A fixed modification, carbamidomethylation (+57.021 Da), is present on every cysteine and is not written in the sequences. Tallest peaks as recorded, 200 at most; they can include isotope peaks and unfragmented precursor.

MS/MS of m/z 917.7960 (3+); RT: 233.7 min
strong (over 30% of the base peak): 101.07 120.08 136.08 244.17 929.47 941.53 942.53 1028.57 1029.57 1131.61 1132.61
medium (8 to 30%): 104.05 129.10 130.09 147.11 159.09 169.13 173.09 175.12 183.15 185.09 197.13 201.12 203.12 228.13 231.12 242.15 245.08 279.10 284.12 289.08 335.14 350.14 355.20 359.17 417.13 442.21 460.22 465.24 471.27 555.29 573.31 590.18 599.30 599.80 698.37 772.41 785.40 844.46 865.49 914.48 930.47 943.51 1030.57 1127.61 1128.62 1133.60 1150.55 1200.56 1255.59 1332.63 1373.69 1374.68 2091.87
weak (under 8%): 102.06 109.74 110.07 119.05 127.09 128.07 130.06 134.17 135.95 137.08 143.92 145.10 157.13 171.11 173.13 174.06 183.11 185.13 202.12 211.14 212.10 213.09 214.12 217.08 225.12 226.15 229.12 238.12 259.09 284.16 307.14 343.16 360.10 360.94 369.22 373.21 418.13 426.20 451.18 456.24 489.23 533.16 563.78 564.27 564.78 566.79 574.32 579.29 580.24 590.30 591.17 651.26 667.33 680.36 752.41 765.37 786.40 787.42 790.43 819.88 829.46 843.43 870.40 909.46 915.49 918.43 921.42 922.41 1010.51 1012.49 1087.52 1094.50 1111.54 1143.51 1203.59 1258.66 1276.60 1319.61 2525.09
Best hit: MVQTIQAAAETAYDMVSPGTLSIEPK
Confidence: very strong
Modified residues: none
Bond coverage: 15 of 25
From protein: Autophagy-related protein 2 homolog B (ATG2B, Q96BY7)
Protein positions: 1947-1972
Species: Homo sapiens
Neutral mass: 2750.366 Da
Residues the ladder does not order: M1-V2, Q6-A7, E10-Y13, P18-I23
Fragment assignments: imm Y at 136.08, y10 at 1028.57, y9 at 941.53, y10+i at 1029.57, y2 at 244.17, y9+i at 942.53, imm Q at 101.07, y1-H2O at 129.10, b4-H2O at 442.21, b5 at 573.31, y11 at 1127.61, imm M at 104.05, b3 at 359.17, a2 at 203.12, y1 at 147.11, b5-H2O at 555.29, y11+i at 1128.62, y13 at 1373.69, y1-NH3 at 130.09, int TA at 173.09, b9 at 914.48, int LS at 201.12, b7 at 772.41, y10+2i at 1030.57, int IQ at 242.15, b4 at 460.22, b2 at 231.12, int YD at 279.10, y9²⁺ at 471.27, y3-H2O at 355.20, int VQ at 228.13, int AYD at 350.14, int SP at 185.09, imm Y+i at 137.08, int TA-CO at 145.10, y12 at 1258.66, b8 at 843.43, int LS-CO at 173.13, y3 at 373.21, imm E at 102.06, int AAAE at 343.16, int LS-H2O at 183.11, y2-H2O at 226.15, int AAA at 214.12, int VSP at 284.16

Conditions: Source organism: Homo sapiens. Experimental condition: material: cell line; strain: TOV112DR. Protease: trypsin. Note that fragmentation was by HCD.